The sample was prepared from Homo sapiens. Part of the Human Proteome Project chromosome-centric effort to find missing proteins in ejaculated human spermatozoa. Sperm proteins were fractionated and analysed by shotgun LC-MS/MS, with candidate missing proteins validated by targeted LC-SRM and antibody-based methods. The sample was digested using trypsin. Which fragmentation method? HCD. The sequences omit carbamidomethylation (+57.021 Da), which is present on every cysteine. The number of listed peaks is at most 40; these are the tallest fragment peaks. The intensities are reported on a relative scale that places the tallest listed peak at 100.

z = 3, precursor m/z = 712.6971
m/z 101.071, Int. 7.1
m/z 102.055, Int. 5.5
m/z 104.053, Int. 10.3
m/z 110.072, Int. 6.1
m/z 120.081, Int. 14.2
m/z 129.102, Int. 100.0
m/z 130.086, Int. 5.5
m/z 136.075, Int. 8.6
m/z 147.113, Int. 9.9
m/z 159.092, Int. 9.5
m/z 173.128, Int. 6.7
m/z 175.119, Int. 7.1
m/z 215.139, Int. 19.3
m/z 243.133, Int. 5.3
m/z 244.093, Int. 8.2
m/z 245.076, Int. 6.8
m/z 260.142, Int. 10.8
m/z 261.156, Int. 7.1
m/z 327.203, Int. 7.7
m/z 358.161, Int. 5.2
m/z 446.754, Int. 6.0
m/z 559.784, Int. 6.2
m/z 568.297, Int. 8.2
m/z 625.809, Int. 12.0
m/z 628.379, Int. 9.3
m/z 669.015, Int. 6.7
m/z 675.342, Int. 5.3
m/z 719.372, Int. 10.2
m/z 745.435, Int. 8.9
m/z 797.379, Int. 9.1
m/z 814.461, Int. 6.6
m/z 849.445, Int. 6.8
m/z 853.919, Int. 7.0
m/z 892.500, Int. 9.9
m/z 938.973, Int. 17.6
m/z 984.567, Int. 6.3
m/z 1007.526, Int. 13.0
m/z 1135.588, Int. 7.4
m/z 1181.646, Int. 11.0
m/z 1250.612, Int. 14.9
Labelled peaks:
147.113: y1 +K
261.156: y2 +N
745.435: y6
892.500: y7 +F
446.754: y7++
1007.526: y8 +D
1135.588: y9 +Q
568.297: y9++
1250.612: y10 +N[+0.9840]
625.809: y10++
675.342: y11++ +V
797.379: y13++ +DE
853.919: y14++ +I
938.973: y16++ +GL
669.015: y17+++ +K
260.142: b2 +MK
129.102: y1-H2O
130.086: y1-NH3
559.784: y9-NH3++
244.093: N[+0.9840]Q internal
245.076: DE internal
358.161: IDE internal
101.071: imm Q
102.055: imm E
104.053: imm M
120.081: imm F
Leading candidate: MKGLIDEVN[+0.9840]QDFTNRINK
Posterior probability: 0.98
Alternative assignments: none
Modifications: deamidation on N9
Monoisotopic mass: 2135.0681 Da
Precursor mass error: +0.6 ppm
Bonds covered: 12 of 17
Taxon: Homo sapiens